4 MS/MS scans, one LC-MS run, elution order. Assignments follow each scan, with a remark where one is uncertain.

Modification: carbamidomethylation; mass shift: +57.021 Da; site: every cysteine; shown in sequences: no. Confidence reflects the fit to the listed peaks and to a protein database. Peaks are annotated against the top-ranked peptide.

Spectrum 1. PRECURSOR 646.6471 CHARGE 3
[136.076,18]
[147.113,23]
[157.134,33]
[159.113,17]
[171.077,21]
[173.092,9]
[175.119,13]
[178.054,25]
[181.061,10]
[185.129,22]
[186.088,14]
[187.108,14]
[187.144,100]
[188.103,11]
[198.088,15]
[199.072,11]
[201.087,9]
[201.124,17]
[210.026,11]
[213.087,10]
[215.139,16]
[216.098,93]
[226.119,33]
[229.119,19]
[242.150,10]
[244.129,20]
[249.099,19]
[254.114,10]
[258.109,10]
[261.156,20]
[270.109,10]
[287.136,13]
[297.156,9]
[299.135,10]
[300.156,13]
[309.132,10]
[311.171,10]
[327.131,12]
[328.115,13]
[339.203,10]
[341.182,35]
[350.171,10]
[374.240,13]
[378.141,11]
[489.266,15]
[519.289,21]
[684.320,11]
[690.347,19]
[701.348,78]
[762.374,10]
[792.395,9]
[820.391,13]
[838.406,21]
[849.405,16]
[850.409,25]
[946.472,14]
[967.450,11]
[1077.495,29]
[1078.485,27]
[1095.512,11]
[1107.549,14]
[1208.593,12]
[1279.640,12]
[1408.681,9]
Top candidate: unknown

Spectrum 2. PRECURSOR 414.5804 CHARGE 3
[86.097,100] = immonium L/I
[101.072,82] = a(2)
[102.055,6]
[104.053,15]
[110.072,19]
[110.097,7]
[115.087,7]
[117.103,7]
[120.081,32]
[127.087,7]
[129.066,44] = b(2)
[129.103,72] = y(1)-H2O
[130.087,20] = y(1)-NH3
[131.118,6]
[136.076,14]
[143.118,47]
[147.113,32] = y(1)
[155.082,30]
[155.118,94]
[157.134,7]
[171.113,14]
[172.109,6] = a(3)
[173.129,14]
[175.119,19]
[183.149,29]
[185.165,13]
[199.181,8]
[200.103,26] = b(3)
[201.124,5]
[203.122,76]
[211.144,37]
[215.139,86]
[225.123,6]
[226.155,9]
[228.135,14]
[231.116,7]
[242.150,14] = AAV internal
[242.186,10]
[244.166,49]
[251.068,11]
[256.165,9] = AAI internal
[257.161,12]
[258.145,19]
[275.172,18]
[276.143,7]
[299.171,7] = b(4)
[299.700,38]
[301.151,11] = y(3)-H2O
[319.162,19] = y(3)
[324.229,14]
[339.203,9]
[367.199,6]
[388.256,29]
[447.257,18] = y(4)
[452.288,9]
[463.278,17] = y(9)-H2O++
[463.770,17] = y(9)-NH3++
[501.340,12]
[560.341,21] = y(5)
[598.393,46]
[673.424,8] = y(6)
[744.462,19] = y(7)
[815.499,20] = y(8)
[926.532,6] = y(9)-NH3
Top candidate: GAAVQAAILKGDK
Chance of being right: 99%

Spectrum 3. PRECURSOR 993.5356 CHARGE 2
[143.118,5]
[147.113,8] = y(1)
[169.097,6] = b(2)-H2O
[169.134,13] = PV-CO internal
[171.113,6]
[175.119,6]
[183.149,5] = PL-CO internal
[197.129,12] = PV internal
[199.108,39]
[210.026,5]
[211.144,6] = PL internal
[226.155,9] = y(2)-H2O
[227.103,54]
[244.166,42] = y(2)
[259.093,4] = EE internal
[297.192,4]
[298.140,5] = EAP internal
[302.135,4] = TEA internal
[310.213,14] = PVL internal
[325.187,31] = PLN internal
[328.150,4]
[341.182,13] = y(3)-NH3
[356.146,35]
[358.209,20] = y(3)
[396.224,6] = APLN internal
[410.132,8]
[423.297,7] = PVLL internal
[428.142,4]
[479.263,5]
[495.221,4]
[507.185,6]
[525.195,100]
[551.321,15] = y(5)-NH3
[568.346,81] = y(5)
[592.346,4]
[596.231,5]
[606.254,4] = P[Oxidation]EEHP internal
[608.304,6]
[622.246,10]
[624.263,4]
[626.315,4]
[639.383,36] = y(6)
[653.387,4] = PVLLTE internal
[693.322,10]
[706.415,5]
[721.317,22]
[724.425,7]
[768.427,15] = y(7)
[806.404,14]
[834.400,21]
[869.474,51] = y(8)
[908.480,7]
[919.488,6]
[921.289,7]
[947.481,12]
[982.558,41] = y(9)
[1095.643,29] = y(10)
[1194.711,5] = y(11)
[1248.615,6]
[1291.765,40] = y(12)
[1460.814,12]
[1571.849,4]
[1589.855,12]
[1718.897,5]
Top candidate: VSP[Oxidation]EEHPVLLTEAPLNPK
Chance of being right: 35%
Also possible: VSPEEH[Oxidation]PVLLTEAPLNPK (prob. 35%)

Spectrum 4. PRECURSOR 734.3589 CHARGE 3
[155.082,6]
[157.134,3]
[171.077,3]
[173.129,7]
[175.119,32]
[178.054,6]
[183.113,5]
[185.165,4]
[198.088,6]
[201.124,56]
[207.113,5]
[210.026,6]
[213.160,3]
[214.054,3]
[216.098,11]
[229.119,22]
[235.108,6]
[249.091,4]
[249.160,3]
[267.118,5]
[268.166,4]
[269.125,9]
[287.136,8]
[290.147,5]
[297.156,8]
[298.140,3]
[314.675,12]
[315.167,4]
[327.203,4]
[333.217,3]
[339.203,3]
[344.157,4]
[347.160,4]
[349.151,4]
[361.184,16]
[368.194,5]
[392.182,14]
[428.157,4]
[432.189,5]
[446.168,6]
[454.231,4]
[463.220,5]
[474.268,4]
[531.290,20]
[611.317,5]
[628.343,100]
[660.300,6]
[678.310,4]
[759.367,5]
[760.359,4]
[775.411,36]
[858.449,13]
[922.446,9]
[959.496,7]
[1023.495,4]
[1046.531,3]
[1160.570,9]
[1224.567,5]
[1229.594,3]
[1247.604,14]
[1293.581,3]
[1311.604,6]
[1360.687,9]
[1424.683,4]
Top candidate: unidentified

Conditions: Sample details: organism: Montipora capitata; material: coral tissue and skeletal matrix. Cleaved with trypsin. The peptide ions were fragmented by HCD; the mass spectrometer was Q Exactive.